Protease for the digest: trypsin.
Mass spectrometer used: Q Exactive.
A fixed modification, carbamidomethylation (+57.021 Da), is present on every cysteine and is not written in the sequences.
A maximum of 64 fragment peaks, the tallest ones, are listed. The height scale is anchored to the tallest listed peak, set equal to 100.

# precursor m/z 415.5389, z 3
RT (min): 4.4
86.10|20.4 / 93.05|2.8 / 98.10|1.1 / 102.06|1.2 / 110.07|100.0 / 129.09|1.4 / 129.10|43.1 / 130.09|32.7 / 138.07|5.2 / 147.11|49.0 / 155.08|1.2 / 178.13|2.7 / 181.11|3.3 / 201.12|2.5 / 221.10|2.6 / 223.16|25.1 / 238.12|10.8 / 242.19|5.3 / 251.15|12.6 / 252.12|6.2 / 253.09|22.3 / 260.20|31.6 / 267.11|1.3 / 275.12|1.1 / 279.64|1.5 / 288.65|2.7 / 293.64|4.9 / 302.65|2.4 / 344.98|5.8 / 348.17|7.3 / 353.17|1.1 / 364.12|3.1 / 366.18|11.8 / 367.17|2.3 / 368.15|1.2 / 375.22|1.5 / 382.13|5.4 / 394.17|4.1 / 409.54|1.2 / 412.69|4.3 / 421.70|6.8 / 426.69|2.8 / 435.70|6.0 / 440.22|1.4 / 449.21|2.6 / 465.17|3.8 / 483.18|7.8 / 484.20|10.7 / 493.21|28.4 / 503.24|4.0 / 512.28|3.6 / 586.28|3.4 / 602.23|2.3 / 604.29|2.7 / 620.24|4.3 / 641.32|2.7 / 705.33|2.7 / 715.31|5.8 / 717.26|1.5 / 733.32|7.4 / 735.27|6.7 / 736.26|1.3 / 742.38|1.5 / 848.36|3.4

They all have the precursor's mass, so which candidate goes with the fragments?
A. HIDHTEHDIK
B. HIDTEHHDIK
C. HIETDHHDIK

HIDHTEHDIK, candidate A. Matches (b and y ions) = 16 for A, 11 for B and 9 for C.

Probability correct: 0.99
Fragment matches:
y1 147.11
y2 260.20
y3 375.22
y4 512.28
y5 641.32
y6 742.38
y7 2+ 440.22
b2 251.15
b3 366.18
b4 503.24
b4 2+ 252.12
b5 604.29
b5 2+ 302.65
b6 733.32
b7 2+ 435.70
b8 2+ 493.21
y1-H2O 129.10
y1-NH3 130.09
y2-H2O 242.19
b3-H2O 348.17
b5-H2O 586.28
b5-H2O 2+ 293.64
b6-H2O 715.31
b7-H2O 2+ 426.69
b8-H2O 2+ 484.20
a2 223.16
a6 705.33
parent-H2O 3+ 409.54
internal-DH 253.09
internal-EH 267.11
internal-EHD-H2O 364.12
internal-HTE 368.15
internal-EHD 382.13
internal-DHTE 483.18
imm L/I 86.10
imm E 102.06
imm H 110.07